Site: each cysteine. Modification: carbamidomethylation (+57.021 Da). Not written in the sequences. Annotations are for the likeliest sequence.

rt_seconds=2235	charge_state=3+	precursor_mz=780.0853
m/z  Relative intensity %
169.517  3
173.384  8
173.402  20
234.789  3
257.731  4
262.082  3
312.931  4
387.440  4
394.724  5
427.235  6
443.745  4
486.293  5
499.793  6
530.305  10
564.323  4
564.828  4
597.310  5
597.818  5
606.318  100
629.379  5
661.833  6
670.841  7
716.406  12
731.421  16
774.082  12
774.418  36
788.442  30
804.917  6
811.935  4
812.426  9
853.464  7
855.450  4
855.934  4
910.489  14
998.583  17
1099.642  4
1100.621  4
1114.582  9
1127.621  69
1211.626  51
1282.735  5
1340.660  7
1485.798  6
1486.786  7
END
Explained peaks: 606.318 -> y12++, 1127.621 -> b10, 1211.626 -> y12, 774.418 -> precursor-NH3+++, 788.442 -> b7, 998.583 -> b9, 731.421 -> b6, 910.489 -> y9, 774.082 -> precursor-H2O+++, 716.406 -> y7, 530.305 -> y5, 1114.582 -> y11, 670.841 -> y13++, 853.464 -> y8, 1340.660 -> y13, 1485.798 -> b14, 427.235 -> y8++, 499.793 -> b9++, 661.833 -> y13-H2O++, 629.379 -> y6, 597.310 -> y12-H2O++, 394.724 -> b7++, 855.450 -> b16++, 564.828 -> b10++ iso1, 811.935 -> b15++, 564.323 -> b10++
Best candidate: RQVFSIGPLEPGFGHSVGNALR, 90%
Modified residues: none; Monoisotopic mass: 2337.2342 Da; Precursor error: -0.1 ppm; Intensity explained: 81%; Cleavages seen: 10 of 21; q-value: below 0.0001; Protein's organism: Ferrimicrobium acidiphilum

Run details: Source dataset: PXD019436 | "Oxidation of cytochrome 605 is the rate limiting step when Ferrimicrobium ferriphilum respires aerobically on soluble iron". The biological source of the sample is Ferrimicrobium acidiphilum DSM 19497. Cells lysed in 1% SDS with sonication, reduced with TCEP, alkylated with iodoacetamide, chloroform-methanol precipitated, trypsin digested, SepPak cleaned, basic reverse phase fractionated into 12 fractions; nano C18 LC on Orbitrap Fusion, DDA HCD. Conditions of this sample: run type: fraction series; strain: DSM 19497; material: cells; fraction: basic reverse phase fraction 03. Peptides were generated by digestion with trypsin. Mass spectrometer: Orbitrap Fusion. Fragmentation method: HCD.